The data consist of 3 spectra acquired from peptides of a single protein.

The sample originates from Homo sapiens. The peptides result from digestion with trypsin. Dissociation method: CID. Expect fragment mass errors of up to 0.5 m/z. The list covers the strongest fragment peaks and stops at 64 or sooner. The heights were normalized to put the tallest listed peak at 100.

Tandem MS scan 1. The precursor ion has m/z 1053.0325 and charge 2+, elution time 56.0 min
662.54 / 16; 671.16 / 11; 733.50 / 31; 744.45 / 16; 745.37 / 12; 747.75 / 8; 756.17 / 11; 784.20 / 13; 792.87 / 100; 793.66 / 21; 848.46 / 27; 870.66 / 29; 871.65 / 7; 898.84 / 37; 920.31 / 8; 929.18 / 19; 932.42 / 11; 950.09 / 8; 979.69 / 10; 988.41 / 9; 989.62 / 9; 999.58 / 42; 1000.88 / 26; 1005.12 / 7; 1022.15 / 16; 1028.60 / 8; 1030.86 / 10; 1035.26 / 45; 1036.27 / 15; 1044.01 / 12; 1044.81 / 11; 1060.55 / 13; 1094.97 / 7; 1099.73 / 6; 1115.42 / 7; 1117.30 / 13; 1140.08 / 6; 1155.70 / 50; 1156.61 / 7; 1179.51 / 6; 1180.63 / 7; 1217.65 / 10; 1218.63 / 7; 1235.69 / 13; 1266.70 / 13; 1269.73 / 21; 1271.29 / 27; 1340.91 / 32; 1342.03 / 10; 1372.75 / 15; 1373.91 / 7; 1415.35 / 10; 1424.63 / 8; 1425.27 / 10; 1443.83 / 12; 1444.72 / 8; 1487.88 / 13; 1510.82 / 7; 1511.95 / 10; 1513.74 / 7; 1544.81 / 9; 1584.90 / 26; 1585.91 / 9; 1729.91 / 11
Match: FTGSQPFGQGVEHATANK(+229.16)
Confidence: 99%
Next best: n/a
Annotation:
- y13^2, 792.87
- y9, 1155.70
- y7, 999.58
- y11, 1340.91
- y5, 733.50
- y6, 870.66
- y13, 1584.90
- y16^2, 929.18
- y12^2, 744.45
- y4, 662.54
- b13, 1372.75
- y12, 1487.88
- b12, 1235.69
- y13-H2O^2, 784.20
- p-H2O^2, 1044.01
- b14, 1443.83
- b17, 1729.91
- y11^2, 671.16
- y11+i, 1342.03
- y17^2, 979.69
- b12-H2O, 1217.65
- y13+i, 1585.91
- b15, 1544.81
- b14+i, 1444.72
- y6+i, 871.65
- y9+i, 1156.61
- b13+i, 1373.91

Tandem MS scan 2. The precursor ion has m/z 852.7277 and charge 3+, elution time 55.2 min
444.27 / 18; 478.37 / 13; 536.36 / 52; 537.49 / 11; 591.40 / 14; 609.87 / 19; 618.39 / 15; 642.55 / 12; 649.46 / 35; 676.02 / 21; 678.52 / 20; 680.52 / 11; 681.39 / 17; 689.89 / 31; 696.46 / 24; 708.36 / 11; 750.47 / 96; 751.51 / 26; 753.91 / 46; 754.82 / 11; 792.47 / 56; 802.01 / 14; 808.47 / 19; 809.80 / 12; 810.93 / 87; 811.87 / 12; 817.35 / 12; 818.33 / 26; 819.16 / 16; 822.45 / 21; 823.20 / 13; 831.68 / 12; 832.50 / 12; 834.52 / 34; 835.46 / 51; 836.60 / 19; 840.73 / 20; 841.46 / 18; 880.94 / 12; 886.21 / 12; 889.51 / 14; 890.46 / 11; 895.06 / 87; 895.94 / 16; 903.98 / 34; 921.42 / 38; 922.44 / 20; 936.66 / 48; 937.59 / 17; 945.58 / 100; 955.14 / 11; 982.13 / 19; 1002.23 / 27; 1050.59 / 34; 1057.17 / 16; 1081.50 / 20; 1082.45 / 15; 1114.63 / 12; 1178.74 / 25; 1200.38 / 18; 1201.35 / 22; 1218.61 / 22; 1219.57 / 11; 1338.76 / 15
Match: (+229.16)-VDSC(+57.02)TEC(+57.02)HC(+57.02)QNSVTIC(+57.02)K(+229.16)
Confidence: 99%
Next best: n/a
Annotation:
- b14-H2O^2, 945.58
- y4, 750.47
- b11^2, 810.93
- b13-H2O^2, 895.06
- b5, 792.47
- y2, 536.36
- y6, 936.66
- b10^2, 753.91
- b6, 921.42
- y3, 649.46
- y7, 1050.59
- b13^2, 903.98
- b9^2, 689.89
- y4+i, 751.51
- y8, 1178.74
- b8, 1218.61
- b6+i, 922.44
- b7, 1081.50
- b8^2, 609.87
- b2, 444.27
- y6+i, 937.59
- y15^2, 1057.17
- y9, 1338.76
- b7+i, 1082.45
- b11-H2O^2, 802.01
- y16^2, 1114.63
- b8+i, 1219.57
- y2+i, 537.49

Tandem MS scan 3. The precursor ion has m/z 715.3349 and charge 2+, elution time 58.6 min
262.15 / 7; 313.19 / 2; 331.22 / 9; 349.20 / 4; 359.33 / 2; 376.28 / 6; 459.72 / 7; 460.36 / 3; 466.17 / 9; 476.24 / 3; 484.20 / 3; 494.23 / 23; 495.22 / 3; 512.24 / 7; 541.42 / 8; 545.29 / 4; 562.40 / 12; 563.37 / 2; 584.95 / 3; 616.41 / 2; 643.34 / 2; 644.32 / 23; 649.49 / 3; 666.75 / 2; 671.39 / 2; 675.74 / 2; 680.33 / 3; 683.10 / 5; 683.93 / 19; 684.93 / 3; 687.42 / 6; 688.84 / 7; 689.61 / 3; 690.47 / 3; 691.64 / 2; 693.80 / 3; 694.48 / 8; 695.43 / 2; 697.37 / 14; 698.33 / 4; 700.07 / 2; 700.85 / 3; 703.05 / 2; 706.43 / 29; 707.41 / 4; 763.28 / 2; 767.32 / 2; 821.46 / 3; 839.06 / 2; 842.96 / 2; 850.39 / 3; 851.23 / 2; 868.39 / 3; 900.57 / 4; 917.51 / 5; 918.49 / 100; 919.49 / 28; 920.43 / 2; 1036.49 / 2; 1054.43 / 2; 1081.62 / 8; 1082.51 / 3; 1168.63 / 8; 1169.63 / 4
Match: C(+57.02)TSYPDGSWK(+229.16)
Confidence: 99%
Next best: n/a
Annotation:
- y6, 918.49
- y4, 706.43
- y6+i, 919.49
- b4-H2O, 494.23
- y2, 562.40
- b3-H2O, 331.22
- y8, 1168.63
- y7^2, 541.42
- y7, 1081.62
- b4, 512.24
- b2, 262.15
- y1, 376.28
- y2-NH3, 545.29
- y4+i, 707.41
- b3, 349.20
- y8+i, 1169.63
- y6-H2O, 900.57
- b8, 868.39
- y8^2, 584.95
- y5, 821.46
- b8-H2O, 850.39
- y3, 649.49
- a4, 484.20
- y7+i, 1082.51
- b9, 1054.43
- y1-NH3, 359.33
- b9-H2O, 1036.49
- b7-H2O, 763.28
- y2+i, 563.37
- b8-H2O+i, 851.23

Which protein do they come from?
Thrombospondin-1 (THBS1, P07996).

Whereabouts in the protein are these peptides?
VDSCTECHCQNSVTICK (333-349), CTSYPDGSWK (562-571), FTGSQPFGQGVEHATANK (624-641).

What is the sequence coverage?
Sequence coverage is 4% (45 of 1170 residues).